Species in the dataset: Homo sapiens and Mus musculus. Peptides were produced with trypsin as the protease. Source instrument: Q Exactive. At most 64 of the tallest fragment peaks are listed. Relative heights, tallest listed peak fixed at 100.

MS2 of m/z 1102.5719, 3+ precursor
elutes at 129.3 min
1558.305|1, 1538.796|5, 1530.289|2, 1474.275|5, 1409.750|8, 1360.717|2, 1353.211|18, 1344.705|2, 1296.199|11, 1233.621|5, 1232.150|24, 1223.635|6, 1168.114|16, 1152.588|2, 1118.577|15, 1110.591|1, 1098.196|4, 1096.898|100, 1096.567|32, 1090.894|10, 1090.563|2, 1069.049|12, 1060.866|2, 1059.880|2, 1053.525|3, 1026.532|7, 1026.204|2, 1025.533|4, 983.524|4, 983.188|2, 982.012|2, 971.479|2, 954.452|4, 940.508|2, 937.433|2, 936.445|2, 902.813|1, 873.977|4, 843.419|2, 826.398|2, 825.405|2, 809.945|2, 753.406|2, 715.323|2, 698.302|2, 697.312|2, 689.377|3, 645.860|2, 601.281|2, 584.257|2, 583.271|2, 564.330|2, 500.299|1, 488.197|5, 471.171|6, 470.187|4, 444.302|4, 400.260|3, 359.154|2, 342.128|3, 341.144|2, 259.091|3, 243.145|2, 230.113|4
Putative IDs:
1) QTEELNQQVVSSSEQLQSYQAEIIELRR (prob. 0.90)
Modifications: none
Molecular formula: C139H229N41O52
Calculated monoisotopic mass: 3304.6535 Da
Matched intensity: 41%
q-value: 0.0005
Measured neutral mass: 3304.694 Da
Cleavage: one end was not made by the enzyme
Order not fixed by the main ion series: Q1-T2, S13-E14, A21-E22, I23-E25, L26-R28
Peak labels:
  444.30 y3+ +LRR
  400.26 y6++ +IIE
  500.30 y8++ +AE
  564.33 y9++ +Q
  645.86 y10++ +Y
  689.38 y11++ +S
  753.41 y12++ +Q
  809.95 y13++ +L
  873.98 y14++ +Q
  982.01 y16++ +SE
  1025.53 y17++ +S
  1069.05 y18++ +S
  1118.58 y19++ +V
  1168.11 y20++ +V
  1232.15 y21++ +Q
  1409.75 y24++ +LNQ
  1474.28 y25++ +E
  1538.80 y26++ +E
  230.11 b2+ +QT
  359.15 b3+ +E
  488.20 b4+ +E
  601.28 b5+ +L
  715.32 b6+ +N
  1360.72 y11-NH3+
  1223.64 y21-NH3++
  341.14 b3-H2O+
  342.13 b3-NH3+
  470.19 b4-H2O+
  471.17 b4-NH3+
  583.27 b5-H2O+
  584.26 b5-NH3+
  697.31 b6-H2O+
  698.30 b6-NH3+
  259.09 EE internal